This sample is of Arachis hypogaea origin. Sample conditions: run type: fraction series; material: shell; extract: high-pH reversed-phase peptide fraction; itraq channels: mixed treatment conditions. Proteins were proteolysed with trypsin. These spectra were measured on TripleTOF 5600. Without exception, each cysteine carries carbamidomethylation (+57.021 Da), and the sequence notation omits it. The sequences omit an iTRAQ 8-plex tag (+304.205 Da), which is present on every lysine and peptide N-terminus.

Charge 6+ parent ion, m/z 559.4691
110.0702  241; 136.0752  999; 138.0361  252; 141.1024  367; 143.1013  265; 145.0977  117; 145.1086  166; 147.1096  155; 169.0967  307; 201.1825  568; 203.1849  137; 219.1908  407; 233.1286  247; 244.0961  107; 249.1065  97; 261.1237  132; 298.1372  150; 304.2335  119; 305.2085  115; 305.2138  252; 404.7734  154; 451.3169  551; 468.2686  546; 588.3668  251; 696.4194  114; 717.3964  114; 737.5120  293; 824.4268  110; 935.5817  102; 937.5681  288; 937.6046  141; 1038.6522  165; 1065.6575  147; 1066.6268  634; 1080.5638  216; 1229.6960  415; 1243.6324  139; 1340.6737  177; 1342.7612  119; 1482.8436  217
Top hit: KAEEYLGTLPAETPYSEFEHK [very strong, 99%]
Mods: only the fixed ones
Calculated mass: 3350.7803 Da
Precursor mass error: -2.8 ppm
Explained intensity: 59%
From protein: Sucrose synthase (Ahy_A01g001757, A0A445EPP4)
Position in protein: 210-230
Marked peaks:
110.0702: Imm-H
136.0752: Imm-Y
141.1024: int(PA-CO)
169.0967: int(PA)
233.1286: int(PY-CO)
261.1237: int(PY)
298.1372: int(PAE)
305.2138: whole tag
404.7734: b(2) 2+
451.3169: y(1)
588.3668: y(2)
737.5120: b(1)
937.6046: b(3)
1066.6268: b(4)
1080.5638: y(6)
1229.6960: b(5)
1243.6324: y(7)
1340.6737: y(8)
1342.7612: b(6)
1482.8436: b(8)-H2O